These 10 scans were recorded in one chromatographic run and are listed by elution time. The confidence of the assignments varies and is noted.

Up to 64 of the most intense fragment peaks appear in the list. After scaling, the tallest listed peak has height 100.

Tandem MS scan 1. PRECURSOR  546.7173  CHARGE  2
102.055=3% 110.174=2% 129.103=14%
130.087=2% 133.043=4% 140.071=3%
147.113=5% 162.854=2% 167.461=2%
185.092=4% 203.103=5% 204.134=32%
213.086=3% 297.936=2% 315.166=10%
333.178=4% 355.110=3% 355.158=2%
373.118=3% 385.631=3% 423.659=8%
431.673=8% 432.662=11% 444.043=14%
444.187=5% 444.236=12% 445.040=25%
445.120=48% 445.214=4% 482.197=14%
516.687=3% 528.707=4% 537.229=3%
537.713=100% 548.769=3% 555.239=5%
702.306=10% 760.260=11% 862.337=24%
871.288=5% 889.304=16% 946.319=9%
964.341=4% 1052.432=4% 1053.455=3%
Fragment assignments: y1 +K at 147.11, y2 +G at 204.13, y3 +E at 333.18, y5 +AE(na) at 555.24, y6 +F at 702.31, y7 +C(cam) at 862.34, y7^2 at 431.67, y8^2 +T at 482.20, b6 at 760.26, b7 +E at 889.30, b8 +G at 946.32, y1-H2O at 129.10, y1-NH3 at 130.09, y3-H2O at 315.17, y5-H2O at 537.23, b2-H2O at 213.09, b3-H2O at 373.12, b7-H2O at 871.29, a1 at 102.06, a2 at 203.10, prec-H2O^2 at 537.71, C(cam) immonium at 133.04
Rank 1: ETC(cam)FAEEGK with a sodium ion in place of a proton (+21.982 Da) (unlocalised)
Confidence in the match: 90%

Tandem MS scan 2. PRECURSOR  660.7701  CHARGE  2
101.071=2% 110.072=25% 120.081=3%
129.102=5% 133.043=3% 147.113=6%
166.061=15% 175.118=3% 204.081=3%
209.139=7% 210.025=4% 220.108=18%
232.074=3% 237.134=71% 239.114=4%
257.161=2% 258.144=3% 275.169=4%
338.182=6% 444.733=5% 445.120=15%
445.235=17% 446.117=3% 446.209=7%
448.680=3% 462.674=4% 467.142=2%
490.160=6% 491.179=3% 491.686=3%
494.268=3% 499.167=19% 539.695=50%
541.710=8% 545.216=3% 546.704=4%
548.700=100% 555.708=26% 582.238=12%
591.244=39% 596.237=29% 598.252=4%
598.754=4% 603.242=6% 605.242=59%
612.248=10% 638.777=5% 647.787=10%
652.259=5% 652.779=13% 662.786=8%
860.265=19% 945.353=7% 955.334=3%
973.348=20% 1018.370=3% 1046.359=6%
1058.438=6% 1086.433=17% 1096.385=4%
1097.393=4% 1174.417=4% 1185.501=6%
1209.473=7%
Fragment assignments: no assignments
Rank 1: none found

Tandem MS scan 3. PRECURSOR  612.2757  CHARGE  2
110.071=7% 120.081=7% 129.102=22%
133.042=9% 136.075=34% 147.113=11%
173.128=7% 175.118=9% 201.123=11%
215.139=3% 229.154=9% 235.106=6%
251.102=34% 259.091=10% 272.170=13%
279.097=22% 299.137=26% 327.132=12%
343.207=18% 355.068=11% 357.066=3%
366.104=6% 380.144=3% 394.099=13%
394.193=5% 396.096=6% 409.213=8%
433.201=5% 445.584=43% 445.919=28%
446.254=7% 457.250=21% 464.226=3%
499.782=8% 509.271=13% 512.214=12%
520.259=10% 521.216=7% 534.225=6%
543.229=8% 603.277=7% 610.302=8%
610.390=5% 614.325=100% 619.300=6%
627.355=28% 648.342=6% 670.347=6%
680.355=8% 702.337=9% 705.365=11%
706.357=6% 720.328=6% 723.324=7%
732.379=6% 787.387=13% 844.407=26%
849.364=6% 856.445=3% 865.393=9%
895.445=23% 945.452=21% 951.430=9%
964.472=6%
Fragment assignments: y1 +R at 175.12, y3 +PA at 343.21, y4 +N at 457.25, y6 +GI at 627.36, y7 +C(cam) at 787.39, y7^2 at 394.19, y8 +G at 844.41, y9 +T at 945.45, b2 +DY at 279.10, b3 +T at 380.14, y9-H2O^2 at 464.23, a2 at 251.10, C(cam) immonium at 133.04, Y immonium at 136.08
Rank 1: DYTGC(cam)GINPAR
Confidence in the match: 99%

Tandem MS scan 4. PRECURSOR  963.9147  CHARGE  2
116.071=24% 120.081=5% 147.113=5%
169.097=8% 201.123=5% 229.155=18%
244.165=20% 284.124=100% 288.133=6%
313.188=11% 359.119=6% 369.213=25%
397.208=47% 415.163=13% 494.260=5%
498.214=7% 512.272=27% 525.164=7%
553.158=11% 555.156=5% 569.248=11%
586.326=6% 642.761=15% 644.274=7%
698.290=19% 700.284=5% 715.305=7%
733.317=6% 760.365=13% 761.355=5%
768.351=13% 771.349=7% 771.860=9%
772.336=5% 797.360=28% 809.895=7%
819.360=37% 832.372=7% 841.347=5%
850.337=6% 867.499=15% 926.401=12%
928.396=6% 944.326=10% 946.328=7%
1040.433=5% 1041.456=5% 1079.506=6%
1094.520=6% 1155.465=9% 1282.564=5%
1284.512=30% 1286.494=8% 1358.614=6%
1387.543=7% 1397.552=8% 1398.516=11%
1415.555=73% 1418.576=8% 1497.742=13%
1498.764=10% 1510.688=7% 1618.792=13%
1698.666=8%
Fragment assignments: y1 +P at 116.07, y2 +L at 229.16, y5 +PAD at 512.27, b4 at 498.21, b5 +A at 569.25, b6 +E at 698.29, b7 +V at 797.36, b8 +E at 926.40, b10 +ND at 1155.47, b11 +E at 1284.51, b11^2 at 642.76, b12 +M at 1415.56, b15 +PAD at 1698.67, y4-H2O at 397.21, y5-H2O at 494.26, b12-H2O at 1397.55, b12-NH3 at 1398.52, PA internal at 169.10, PAD internal at 284.12, END internal at 359.12, MPAD internal at 415.16
Rank 1: SHC(cam)IAEVENDEMPADLP
Confidence in the match: 99%

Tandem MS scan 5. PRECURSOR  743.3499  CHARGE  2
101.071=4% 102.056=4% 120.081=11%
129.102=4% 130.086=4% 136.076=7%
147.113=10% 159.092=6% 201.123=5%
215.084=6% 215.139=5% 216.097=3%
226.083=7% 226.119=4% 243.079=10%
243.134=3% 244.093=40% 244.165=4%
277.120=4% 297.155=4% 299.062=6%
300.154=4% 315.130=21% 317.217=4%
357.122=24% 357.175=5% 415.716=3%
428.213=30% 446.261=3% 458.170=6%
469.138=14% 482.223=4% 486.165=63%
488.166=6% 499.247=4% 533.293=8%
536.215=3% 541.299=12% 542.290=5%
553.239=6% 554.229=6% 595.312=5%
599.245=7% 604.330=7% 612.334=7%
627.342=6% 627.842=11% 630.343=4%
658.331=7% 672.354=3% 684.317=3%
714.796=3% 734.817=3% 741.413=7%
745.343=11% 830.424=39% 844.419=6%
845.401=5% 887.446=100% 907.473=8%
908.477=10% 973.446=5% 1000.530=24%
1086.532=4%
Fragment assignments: y1 +K at 147.11, y3 +AV at 317.22, y4 +E at 446.26, y5 +S at 533.29, y6 +A at 604.33, y8 +PE at 830.42, y8^2 at 415.72, y9 +G at 887.45, y10 +L at 1000.53, b2 +C(pyrocam)V at 243.08, b3 +N at 357.12, b4 +E at 486.17, b5 +L at 599.25, y1-H2O at 129.10, y1-NH3 at 130.09, b4-NH3 at 469.14, a2 at 215.08, a4 at 458.17, EL-CO internal at 215.14, NE-CO internal at 216.10, NE-H2O internal at 226.08, EL internal at 243.13, NE internal at 244.09, ELG internal at 300.15, NEL internal at 357.18, E immonium at 102.06
Rank 1: C(pyrocam)VNELGPEASEAVK
Confidence in the match: 75%

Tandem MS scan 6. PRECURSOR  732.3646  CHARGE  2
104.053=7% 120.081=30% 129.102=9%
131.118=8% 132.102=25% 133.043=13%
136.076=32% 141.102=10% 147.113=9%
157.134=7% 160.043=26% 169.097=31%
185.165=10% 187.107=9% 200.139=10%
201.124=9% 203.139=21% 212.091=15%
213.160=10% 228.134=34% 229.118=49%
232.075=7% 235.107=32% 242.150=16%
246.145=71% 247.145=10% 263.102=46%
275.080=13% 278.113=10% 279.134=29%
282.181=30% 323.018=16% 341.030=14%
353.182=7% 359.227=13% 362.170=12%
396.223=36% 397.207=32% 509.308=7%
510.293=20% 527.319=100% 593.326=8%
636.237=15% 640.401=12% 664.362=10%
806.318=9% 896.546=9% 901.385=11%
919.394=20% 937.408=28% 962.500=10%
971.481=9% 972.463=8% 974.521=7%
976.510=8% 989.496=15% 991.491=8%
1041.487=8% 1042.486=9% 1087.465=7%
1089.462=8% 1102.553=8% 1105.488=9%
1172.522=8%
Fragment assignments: y1 +L at 132.10, y2 +N at 246.15, y3 +L at 359.23, y5 +PA at 527.32, y6 +L at 640.40, y10 at 1102.55, b2 +DF at 263.10, b3 +V at 362.17, b5 +NC(cam) at 636.24, b8 +STL at 937.41, b10 +PA at 1105.49, y2-H2O at 228.13, y2-NH3 at 229.12, y5-NH3 at 510.29, y9-NH3 at 971.48, b7-H2O at 806.32, b8-H2O at 919.39, a2 at 235.11, PA-CO internal at 141.10, PA internal at 169.10, FV internal at 247.15, NC(cam) internal at 275.08, LPA internal at 282.18, PALN internal at 396.22, F immonium at 120.08, C(cam) immonium at 133.04
Rank 1: DFVNC(cam)STLPALNL
Confidence in the match: 99%

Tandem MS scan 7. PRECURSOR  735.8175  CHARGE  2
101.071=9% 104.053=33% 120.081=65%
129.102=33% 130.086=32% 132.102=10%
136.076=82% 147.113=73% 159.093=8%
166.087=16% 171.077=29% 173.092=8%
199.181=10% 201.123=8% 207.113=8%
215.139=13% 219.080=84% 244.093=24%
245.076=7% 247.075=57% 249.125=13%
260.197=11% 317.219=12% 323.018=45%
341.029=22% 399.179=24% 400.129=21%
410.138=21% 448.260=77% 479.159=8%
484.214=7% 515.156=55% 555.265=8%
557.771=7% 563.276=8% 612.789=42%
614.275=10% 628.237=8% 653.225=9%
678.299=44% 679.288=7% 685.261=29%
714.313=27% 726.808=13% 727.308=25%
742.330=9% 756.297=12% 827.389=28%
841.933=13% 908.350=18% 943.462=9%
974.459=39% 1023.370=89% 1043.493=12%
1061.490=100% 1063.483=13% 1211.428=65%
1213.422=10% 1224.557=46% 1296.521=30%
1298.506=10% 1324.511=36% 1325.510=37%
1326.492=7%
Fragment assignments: y1 +K at 147.11, y2 +L at 260.20, y3 +G at 317.22, y4 +M at 448.26, y5 +D at 563.28, y6 +E(na) at 714.31, y7 +L at 827.39, y8 +F at 974.46, y9 +S at 1061.49, y10 +Y at 1224.56, y10^2 at 612.79, y11^2 +M at 678.30, b2 +DM at 247.08, b3 +Y at 410.14, b7 at 908.35, b8 +D at 1023.37, b10 +MG at 1211.43, b11 +L at 1324.51, y1-H2O at 129.10, y1-NH3 at 130.09, y9-H2O at 1043.49, b4-H2O at 479.16, a2 at 219.08, a11 at 1296.52, prec-H2O^2 at 726.81, prec-NH3^2 at 727.31, M immonium at 104.05, F immonium at 120.08, Y immonium at 136.08, b11+i at 1325.51
Rank 1: DMYSFLEDMGLK plus a sodium ion in place of a proton (+21.982 Da), site not determined
Confidence in the match: 90%

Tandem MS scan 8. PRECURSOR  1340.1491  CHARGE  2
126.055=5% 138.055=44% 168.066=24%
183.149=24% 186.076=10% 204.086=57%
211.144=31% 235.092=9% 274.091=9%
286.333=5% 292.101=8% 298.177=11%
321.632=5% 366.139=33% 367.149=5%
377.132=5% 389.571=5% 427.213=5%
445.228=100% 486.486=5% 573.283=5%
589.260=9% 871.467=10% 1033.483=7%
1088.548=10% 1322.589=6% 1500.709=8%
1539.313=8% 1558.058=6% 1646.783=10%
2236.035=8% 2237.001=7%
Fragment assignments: y2 +SE at 235.09, y4 +PI at 445.23, y5 +Q at 573.28, y9 at 1033.48, b9 at 1088.55, b14 at 1646.78, y4-H2O at 427.21, PIS internal at 298.18, PDFTQ internal at 589.26
Rank 1: FLGPEIFFHPEFANPDFTQPISE
Confidence in the match: 60%

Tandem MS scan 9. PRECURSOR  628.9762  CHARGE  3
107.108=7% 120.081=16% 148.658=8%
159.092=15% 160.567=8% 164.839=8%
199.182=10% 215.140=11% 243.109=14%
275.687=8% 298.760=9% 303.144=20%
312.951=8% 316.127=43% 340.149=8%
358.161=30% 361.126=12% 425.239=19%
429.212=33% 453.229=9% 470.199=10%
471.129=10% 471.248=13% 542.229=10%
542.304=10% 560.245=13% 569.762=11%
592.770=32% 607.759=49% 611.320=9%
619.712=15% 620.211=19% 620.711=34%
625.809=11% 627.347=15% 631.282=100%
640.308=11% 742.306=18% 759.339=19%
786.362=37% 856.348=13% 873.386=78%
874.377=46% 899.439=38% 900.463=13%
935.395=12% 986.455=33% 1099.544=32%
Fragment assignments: y2 +HF at 303.14, y4 +QE at 560.25, y5 +A at 631.28, y6 +Q at 759.34, y7 +N at 873.39, y8 +L at 986.46, y9 +L at 1099.54, b3 +EDL at 358.16, b4 +I at 471.25, b6 +WE at 786.36, b7 +L at 899.44, y4-H2O at 542.23, y6-NH3 at 742.31, y7-NH3 at 856.35, b3-H2O at 340.15, b4-H2O at 453.23, NQ internal at 243.11, WE internal at 316.13, IWE internal at 429.21, F immonium at 120.08, W immonium at 159.09
Rank 1: EDLIWELLNQAQEHF
Confidence in the match: 99%

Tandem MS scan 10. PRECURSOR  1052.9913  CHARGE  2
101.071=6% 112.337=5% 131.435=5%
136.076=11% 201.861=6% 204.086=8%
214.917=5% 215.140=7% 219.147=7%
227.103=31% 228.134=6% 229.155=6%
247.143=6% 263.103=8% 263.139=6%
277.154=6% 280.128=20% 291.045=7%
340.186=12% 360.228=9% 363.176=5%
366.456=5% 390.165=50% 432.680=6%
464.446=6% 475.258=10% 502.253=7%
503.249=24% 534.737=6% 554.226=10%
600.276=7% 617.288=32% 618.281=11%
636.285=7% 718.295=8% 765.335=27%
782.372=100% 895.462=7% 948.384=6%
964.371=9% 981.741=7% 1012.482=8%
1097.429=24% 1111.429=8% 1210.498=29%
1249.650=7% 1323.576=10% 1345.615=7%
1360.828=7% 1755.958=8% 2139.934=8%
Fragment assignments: y2 +NF at 280.13, y6 at 782.37, y7 +I at 895.46, b2 +VF at 247.14, b3 +I at 360.23, b9 at 1097.43, b10 +L at 1210.50, b11 +I at 1323.58, y2-NH3 at 263.10, y6-NH3 at 765.34, a2 at 219.15, PE internal at 227.10, LN internal at 228.13, YL internal at 277.15, IPE internal at 340.19, PEY internal at 390.17, IPEY internal at 503.25, PEYLN internal at 617.29, Y immonium at 136.08
Rank 1: VFIMDSC(cam)DELIPEYLNF
Confidence in the match: 90%

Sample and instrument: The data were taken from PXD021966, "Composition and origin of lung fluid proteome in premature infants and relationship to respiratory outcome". Species: Homo sapiens. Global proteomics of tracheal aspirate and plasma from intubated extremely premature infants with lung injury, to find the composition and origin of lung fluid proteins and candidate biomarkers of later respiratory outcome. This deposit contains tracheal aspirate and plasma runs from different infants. Sample details: material: tracheal aspirate; clinical group: intubated premature infant with lung injury. Protein cleavage by trypsin. Note that the data were acquired on Q Exactive with HCD fragmentation.